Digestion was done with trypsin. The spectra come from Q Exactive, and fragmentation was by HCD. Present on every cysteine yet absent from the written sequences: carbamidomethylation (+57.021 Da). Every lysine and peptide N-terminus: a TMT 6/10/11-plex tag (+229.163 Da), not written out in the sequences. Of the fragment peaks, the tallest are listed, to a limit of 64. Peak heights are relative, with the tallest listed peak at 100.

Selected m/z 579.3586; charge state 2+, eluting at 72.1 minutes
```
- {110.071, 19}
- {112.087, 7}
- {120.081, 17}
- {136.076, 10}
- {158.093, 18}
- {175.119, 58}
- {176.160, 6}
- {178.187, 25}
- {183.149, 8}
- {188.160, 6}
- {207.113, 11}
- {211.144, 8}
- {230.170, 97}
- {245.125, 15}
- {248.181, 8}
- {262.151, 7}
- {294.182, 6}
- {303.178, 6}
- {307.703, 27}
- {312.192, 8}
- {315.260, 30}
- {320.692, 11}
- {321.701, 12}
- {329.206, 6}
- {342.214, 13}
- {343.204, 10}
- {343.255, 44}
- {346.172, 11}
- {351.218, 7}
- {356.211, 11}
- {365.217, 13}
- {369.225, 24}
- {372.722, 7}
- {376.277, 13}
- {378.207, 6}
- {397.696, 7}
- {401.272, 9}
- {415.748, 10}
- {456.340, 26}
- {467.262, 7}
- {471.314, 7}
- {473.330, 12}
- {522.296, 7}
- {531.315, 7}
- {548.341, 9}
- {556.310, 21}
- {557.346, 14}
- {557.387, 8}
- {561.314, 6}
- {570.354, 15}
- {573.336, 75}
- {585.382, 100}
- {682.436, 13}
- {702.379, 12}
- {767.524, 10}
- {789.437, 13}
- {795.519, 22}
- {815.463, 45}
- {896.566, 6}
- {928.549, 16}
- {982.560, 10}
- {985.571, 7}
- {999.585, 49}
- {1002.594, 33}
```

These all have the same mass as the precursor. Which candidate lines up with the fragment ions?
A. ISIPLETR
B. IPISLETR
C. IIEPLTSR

Selected: C, IIEPLTSR. For the b and y ions, the match counts are 3 for A, 3 for B and 11 for C.

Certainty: 0.99
Ion assignments:
175.119  y1
262.151  y2
573.336  y5
702.379  y6
815.463  y7
343.255  b1
456.340  b2
585.382  b3
682.436  b4
795.519  b5
896.566  b6
158.093  y1-NH3
245.125  y2-NH3
346.172  y3-NH3
556.310  y5-NH3
315.260  a1
557.387  a3
767.524  a5
570.354  precursor-H2O++
183.149  int PL-CO
211.144  int PL
294.182  int PLT-H2O
312.192  int PLT
112.087  imm R-NH3
230.170  intact tag